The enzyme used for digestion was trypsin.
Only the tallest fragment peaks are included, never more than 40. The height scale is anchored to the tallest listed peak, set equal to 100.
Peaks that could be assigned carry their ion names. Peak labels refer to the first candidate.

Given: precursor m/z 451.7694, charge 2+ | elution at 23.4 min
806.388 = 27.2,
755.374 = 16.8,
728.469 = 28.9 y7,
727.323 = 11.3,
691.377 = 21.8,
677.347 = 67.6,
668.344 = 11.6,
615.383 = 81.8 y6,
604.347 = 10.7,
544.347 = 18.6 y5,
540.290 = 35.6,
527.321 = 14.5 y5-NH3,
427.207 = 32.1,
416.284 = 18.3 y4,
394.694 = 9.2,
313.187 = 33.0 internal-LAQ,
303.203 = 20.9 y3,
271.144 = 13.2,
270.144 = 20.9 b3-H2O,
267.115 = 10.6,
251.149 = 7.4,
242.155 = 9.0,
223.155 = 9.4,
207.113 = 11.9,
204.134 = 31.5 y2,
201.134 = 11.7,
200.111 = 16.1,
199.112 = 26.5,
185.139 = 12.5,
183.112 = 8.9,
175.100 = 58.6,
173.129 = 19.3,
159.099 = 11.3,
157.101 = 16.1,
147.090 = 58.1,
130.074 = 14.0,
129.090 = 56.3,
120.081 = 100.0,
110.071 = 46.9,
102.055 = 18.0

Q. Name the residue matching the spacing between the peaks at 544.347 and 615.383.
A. The two peaks differ by 71.036; this matches alanine (A), residue mass 71.037.

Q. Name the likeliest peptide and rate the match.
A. SSLAQLVGK
Match confidence: 99%
Alternatives: none found

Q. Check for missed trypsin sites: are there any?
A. No, none.

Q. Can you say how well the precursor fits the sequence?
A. The calculated value is m/z 451.7689, and the resulting error is +1.1 ppm.